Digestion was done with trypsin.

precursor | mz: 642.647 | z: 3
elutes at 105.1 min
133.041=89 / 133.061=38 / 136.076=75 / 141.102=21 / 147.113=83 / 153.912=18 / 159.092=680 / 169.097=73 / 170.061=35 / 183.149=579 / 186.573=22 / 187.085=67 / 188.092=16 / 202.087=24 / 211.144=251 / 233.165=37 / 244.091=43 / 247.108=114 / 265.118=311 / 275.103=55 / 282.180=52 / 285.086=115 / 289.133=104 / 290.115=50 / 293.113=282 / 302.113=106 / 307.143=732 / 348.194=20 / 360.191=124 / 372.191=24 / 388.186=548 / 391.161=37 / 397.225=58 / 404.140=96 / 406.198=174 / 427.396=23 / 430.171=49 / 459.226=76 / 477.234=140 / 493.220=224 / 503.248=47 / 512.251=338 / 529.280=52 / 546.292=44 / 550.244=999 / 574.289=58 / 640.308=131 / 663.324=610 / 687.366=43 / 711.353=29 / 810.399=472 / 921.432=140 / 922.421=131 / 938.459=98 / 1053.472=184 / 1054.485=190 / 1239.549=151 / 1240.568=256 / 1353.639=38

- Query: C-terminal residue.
  It is lysine (K).

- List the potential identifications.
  {"EYLAPIWDQFLGWC[Carbamidomethyl]K": "99%"}

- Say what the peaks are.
  550.244 y4; 307.143 y2; 159.092 imm(W); 663.324 y5; 183.149 int PI-CO; 388.186 b3-H2O; 810.399 y6; 512.251 int PIWD; 265.118 a2; 293.113 b2; 211.144 int PI; 493.220 y3; 1054.485 y8 isotope; 1053.472 y8; 406.198 b3; 1239.549 y9; 477.234 b4; 921.432 y7-NH3; 640.308 int PIWDQ; 302.113 int WD; 289.133 y2-H2O; 938.459 y7; 404.140 int GWC[Carbamidomethyl]; 147.113 y1; 459.226 b4-H2O; 136.076 imm(Y); 169.097 int AP; 397.225 int PIW; 574.289 b5; 275.103 b2-H2O; 282.180 int LAP; 290.115 y2-NH3; 430.171 int WDQ; 546.292 a5; 687.366 b6; 244.091 int DQ; 391.161 int DQF; 141.102 int AP-CO; 348.194 int YLA

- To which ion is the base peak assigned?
  Ion: y4. m/z: 550.244. Corresponds to the last 4 residues (GWCK), charge 1+.

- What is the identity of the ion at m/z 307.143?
  The signal at m/z 307.143 is annotated y2: the last 2 residues (CK), charge 1+.